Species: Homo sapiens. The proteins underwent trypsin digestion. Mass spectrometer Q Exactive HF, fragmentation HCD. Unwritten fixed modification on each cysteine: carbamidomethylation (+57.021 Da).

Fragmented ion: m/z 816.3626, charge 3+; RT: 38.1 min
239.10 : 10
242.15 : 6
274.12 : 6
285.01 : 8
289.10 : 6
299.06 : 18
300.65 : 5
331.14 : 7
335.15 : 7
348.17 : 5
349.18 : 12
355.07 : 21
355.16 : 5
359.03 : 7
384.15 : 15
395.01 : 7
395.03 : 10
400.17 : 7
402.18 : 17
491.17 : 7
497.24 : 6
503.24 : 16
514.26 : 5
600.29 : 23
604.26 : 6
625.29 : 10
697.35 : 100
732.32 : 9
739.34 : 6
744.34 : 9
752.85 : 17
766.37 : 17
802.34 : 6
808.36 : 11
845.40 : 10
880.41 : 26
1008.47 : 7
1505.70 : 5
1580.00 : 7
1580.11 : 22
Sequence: AMQCIQIPNGDLQNS[Phospho]PPPACR
Match confidence: 99%
Mods: phosphorylation on S15; Elemental formula: C97H160N31O35PS3; Calculated mass: 2446.0593 Da; Precursor mass error: +2.7 ppm; Intensity explained: 66%; Backbone bonds with an ion: 9 of 20; Source protein: StAR-related lipid transfer protein 13 (STARD13, Q9Y3M8); Residues: 300-320; Measured neutral mass: 2446.066 Da
Ion assignments: 242.15 -> IQ internal, 274.12 -> CI internal, 289.10 -> QC internal, 300.65 -> y5(2+), 331.14 -> b3, 335.15 -> y2, 349.18 -> y6(2+), 384.15 -> PNGD internal, 402.18 -> QCI internal, 491.17 -> b4, 497.24 -> PNGDL internal, 503.24 -> y4, 600.29 -> y5, 604.26 -> b5, 625.29 -> PNGDLQ internal, 697.35 -> y6, 732.32 -> b6, 752.85 -> y14-H3PO4(2+), 766.37 -> y7-H3PO4, 845.40 -> b7, 880.41 -> y8-H3PO4, 1008.47 -> y9-H3PO4